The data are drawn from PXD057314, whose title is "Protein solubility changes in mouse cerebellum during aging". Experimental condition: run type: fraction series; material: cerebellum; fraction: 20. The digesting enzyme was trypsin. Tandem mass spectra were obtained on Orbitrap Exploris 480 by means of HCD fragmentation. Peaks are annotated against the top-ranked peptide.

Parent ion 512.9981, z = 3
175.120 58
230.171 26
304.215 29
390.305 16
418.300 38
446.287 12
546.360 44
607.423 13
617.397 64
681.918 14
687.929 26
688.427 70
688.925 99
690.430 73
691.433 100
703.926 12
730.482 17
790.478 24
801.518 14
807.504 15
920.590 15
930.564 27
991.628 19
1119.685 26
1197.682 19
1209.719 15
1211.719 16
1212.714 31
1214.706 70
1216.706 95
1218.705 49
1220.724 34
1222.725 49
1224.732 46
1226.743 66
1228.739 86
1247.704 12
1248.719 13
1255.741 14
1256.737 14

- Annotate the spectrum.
  175.120 = y1 +R | 607.423 = y2 +K[TMTpro] | 304.215 = y2^2 | 807.504 = y4 +AE | 920.590 = y5 +I | 991.628 = y6 +A | 1119.685 = y7 +Q | 418.300 = b1 +[TMTpro]-L | 546.360 = b2 +Q | 617.397 = b3 +A | 730.482 = b4 +I | 801.518 = b5 +A | 930.564 = b6 +E | 790.478 = y4-NH3 | 390.305 = a1

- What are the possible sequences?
  [TMTpro]-LQAIAEK[TMTpro]R, 90% / [TMTpro]-LQALAEK[TMTpro]R, 10%

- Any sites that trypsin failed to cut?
  Yes, 1; the enzyme did not cut after K7.